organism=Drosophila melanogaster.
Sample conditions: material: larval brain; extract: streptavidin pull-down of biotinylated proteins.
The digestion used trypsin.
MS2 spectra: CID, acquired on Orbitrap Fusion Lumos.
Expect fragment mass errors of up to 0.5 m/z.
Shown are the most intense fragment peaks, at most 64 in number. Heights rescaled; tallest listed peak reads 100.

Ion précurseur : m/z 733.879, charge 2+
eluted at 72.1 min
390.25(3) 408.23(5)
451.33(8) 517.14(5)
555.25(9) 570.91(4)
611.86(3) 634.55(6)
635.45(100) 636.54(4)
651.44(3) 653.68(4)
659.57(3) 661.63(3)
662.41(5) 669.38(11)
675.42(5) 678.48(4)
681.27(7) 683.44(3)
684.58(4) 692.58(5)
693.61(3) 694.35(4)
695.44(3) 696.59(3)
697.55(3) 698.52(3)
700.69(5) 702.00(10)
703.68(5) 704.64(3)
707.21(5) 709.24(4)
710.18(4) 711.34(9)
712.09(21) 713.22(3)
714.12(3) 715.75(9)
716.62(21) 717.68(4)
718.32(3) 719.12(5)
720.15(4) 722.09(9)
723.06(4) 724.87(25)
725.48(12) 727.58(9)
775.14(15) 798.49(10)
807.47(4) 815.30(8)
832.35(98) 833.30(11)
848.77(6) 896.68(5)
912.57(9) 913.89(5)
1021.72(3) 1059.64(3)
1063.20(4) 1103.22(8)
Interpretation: [Acetyl]-TTYFNYPSK[TMTpro] [confident]
Modified residues: acetylation on the N-terminus and a TMTpro tag on K9 | Monoisotopic mass: 1465.7414 Da | Explained intensity: 53% | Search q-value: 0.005 | Order not fixed by the main ion series: P7-S8
Ions assigned: 451.33: y1 | 635.45: y3 | 798.49: y4 | 912.57: y5 | 1059.64: y6 | 611.86: y7++ | 662.41: y8++ | 408.23: b3 | 555.25: b4 | 669.38: b5 | 832.35: b6 | 390.25: b3-H2O | 815.30: b6-NH3 | 724.87: p-H2O++ | 636.54: y3 M+1 | 833.30: b6 M+1